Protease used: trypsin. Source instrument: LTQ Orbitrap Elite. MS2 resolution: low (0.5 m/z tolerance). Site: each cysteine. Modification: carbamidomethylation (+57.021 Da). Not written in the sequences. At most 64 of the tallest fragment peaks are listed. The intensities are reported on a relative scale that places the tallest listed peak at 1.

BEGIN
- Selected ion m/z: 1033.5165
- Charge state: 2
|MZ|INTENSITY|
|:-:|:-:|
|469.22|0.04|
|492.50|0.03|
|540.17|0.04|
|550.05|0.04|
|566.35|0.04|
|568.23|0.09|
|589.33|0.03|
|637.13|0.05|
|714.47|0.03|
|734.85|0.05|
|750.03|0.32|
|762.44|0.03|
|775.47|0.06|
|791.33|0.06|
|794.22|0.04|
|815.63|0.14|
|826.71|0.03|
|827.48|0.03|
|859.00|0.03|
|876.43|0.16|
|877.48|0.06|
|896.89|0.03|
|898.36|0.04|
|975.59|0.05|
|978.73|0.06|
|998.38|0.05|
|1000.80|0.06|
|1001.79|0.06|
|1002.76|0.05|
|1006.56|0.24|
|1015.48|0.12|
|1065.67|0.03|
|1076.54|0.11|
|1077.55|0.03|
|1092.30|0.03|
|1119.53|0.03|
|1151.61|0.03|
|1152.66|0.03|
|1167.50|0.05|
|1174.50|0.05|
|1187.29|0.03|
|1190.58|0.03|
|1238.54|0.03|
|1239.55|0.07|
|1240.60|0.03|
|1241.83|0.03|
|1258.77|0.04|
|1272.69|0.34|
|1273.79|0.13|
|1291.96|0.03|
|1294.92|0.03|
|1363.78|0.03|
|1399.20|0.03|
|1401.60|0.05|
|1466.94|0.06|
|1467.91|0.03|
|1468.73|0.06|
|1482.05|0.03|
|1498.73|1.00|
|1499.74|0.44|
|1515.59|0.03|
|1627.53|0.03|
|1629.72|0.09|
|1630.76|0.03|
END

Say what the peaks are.
540.17 is a5 | 568.23 is b5 | 589.33 is y6 | 750.03 is y14++ | 775.47 is y7 | 794.22 is b7 | 815.63 is y15++ | 876.43 is y8 | 877.48 is y8 13C | 896.89 is y16++ | 975.59 is y9 | 1076.54 is y10 | 1077.55 is y10 13C | 1190.58 is b11 | 1272.69 is y12 | 1273.79 is y12 13C | 1498.73 is y14 | 1499.74 is y14 13C | 1629.72 is y15 | 1630.76 is y15 13C

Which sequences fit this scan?
VSSYMPEPVTVTWNSGALK
Match probability: 99%

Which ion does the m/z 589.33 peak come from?
The signal at m/z 589.33 is annotated y6: the last 6 residues (NSGALK), charge 1+.

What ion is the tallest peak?
At m/z 1498.73: y14, corresponding to the last 14 residues (PEPVTVTWNSGALK), charge 1+.

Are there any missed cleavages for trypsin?
Count: 0.